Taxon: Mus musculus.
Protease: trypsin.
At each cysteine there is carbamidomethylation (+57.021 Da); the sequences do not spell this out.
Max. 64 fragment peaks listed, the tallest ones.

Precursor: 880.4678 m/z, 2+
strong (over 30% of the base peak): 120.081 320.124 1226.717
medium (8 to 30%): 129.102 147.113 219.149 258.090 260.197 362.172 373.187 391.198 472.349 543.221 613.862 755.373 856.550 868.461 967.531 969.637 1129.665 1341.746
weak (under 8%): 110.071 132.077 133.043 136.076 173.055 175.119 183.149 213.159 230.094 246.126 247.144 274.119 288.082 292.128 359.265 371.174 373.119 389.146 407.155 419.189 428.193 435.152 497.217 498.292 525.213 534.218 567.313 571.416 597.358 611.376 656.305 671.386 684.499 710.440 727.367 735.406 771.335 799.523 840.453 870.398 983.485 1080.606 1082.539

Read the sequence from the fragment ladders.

Precursor (2+) at m/z 880.4678: neutral mass 1758.921 Da.

The y ions, taken from the C-terminus, build up from water plus a proton (19.018):
y1 147.113: +128.095 = K
y2 260.197: +113.084 = L/I
y3 359.265: +99.068 = V
y4 472.349: +113.084 = L/I
y5 571.416: +99.067 = V
y6 684.499: +113.083 = L/I
y7 799.523: +115.024 = D
y8 856.550: +57.027 = G
y9 969.637: +113.087 = L/I
y10 1129.665: +160.028 = C(+57.02)
y11 1226.717: +97.052 = P
y12 1341.746: +115.029 = D
From the end of the y ladder to the whole peptide (MH+): 418.18 = a stretch that the mass alone does not identify

The b series goes from the N-terminus, and its starting value is a proton (1.007):
b2 173.055: +172.048 = a gap, perhaps D + G
b3 320.124: +147.069 = F
b4 419.189: +99.065 = V
b5 534.218: +115.029 = D

Result: [gap 172.048]FVDPCLGDLVLVLK, incomplete where a mass is shown. Read L as L or I.

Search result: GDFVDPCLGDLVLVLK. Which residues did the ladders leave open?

The gap of 172.048 is GD, calculated 172.048.
The whole peptide comes to 1758.923 Da, against 1758.921 measured.

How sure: confident
Assignments: y(1) (147.113); y(2) (260.197); y(3) (359.265); y(4) (472.349); y(5) (571.416); y(6) (684.499); y(7) (799.523); y(8) (856.550); y(9) (969.637); y(10) (1129.665); y(11) (1226.717); y(11)^2 (613.862); y(12) (1341.746); b(2) (173.055); b(3) (320.124); b(4) (419.189); b(5) (534.218); y(1)-H2O (129.102); a(3) (292.128); a(4) (391.198); internal-LV (213.159); internal-FV-CO (219.149); internal-PC-CO (230.094); internal-CL-CO (246.126); internal-FV (247.144); internal-PC (258.090); internal-CL (274.119); internal-DFV (362.172); internal-PCL (371.174); internal-DPC (373.119); internal-PCLG (428.193); internal-PCLGD (543.221); internal-PCLGDL (656.305); imm. F (120.081); imm. C(cam) (133.043)